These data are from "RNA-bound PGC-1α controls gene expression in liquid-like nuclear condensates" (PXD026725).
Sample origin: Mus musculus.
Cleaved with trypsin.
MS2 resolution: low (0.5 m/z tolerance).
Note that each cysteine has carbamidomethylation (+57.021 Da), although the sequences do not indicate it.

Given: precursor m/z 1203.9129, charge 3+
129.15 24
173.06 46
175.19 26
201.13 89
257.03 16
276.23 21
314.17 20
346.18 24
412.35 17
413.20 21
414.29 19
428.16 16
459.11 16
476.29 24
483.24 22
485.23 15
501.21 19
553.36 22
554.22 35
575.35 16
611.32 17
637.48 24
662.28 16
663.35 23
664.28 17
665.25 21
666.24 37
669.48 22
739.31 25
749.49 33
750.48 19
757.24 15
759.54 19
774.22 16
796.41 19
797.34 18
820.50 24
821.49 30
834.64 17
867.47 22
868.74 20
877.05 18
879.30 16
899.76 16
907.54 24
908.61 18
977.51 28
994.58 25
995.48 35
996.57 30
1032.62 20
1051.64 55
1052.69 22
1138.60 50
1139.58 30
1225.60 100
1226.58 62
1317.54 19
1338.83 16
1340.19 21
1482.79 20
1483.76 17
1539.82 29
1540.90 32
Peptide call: TVLCGTCGQPADKAAGGAGAQVGGSISSGSSASSVTVTR
Certainty: highly likely, 90%
Alternative assignments: n/a
Chemical formula: C144H245N47O57S2
Calculated monoisotopic mass: 3608.7159 Da
Precursor error: +0.3 ppm
Cleavages seen: 17 of 38
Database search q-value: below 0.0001
Order not shown by the fragments: T1-V2, C4-Q9, P10-V22, G24-S25, T36-V37
Matched peaks:
175.19 → y1
276.23 → y2
476.29 → y4
575.35 → y5
749.49 → y7
820.50 → y8
907.54 → y9
994.58 → y10
1051.64 → y11
1138.60 → y12
1225.60 → y13
1338.83 → y14
1482.79 → y16
1539.82 → y17
1317.54 → y30²⁺
201.13 → b2
314.17 → b3
173.06 → a2
750.48 → y7 13C
1052.69 → y11 13C
1139.58 → y12 13C
1226.58 → y13 13C
1483.76 → y16 13C